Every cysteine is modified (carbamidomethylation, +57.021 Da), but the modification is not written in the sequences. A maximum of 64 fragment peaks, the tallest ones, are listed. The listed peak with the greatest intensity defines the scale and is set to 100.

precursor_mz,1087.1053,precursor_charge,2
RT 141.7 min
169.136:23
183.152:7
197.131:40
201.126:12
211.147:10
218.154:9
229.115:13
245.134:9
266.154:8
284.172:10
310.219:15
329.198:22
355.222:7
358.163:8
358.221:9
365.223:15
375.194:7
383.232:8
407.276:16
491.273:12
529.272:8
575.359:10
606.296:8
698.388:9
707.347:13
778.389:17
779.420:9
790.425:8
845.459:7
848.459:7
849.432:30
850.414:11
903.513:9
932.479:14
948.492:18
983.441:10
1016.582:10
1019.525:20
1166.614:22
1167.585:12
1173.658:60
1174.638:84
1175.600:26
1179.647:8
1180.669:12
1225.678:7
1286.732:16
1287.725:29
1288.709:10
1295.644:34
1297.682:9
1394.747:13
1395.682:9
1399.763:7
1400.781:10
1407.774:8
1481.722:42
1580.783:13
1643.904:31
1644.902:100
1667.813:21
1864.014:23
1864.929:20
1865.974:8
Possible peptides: {"VPLPVSVSVEFAVAATDCIAK": 0.90}
Modifications: only the fixed ones; Molecular formula: C98H161N23O30S; Cleavages seen: 16 of 20; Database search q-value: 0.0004; Taxon: Bos taurus; Precursor neutral mass: 2172.196 Da; Peptide ends: one end was not made by the enzyme; Stretches of unproven order: V1-P2, S8-V9, C18-I19, A20-K21
Annotation: 169.136 (a2) | 197.131 (b2) | 201.126 (y2-NH3) | 218.154 (y2) | 310.219 (b3) | 383.232 (int PVSV) | 407.276 (b4) | 491.273 (y4) | 575.359 (b6-H2O) | 606.296 (y5) | 707.347 (y6) | 778.389 (y7) | 849.432 (y8) | 932.479 (y18^2) | 948.492 (y9) | 1019.525 (y10) | 1166.614 (y11) | 1225.678 (b12) | 1295.644 (y12) | 1481.722 (y14) | 1580.783 (y15) | 1667.813 (y16)

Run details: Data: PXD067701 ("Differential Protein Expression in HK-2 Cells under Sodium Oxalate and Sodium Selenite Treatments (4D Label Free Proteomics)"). Sampled organism(s): Homo sapiens. Sample details: strain: HK-2; material: cells; treatment: sodium oxalate. The proteins were cleaved with trypsin. Measured on Q Exactive (HCD).